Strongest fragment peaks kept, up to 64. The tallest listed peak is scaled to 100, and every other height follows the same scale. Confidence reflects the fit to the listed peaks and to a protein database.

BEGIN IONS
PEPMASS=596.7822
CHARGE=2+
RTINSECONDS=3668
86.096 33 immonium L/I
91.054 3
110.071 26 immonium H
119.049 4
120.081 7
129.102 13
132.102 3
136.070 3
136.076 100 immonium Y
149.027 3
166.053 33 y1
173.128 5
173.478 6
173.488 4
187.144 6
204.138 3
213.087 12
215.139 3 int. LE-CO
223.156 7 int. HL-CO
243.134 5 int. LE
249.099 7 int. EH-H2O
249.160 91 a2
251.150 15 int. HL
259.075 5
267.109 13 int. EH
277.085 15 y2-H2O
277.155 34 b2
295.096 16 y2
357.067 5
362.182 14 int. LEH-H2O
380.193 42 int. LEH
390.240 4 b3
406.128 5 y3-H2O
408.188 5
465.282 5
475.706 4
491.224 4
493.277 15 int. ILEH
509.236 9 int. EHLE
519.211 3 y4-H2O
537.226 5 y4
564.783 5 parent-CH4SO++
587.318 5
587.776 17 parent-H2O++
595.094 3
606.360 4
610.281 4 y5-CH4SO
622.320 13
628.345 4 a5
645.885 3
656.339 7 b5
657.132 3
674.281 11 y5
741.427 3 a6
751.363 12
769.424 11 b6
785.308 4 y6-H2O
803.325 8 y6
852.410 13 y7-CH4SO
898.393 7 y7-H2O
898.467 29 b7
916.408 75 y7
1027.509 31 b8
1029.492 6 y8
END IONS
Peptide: YILEHLEEM(+15.99) [99%]
Modified residues: oxidation on M9
Matched intensity: 84%
Residues whose order the peaks leave open: none

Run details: This one is from Homo sapiens. The sample: run type: fraction series; strain: SK-N-MC expressing HLA-A*02:01; material: cells; health: Ewing sarcoma; treatment: interferon gamma; dose: 100 IU/mL; time: 24 h; extract: HLA class I peptides (bb7.2 immunoprecipitation); fraction: 6. The peptides were measured without protease digestion. Fragmentation was carried out by HCD, with Orbitrap Fusion as the instrument.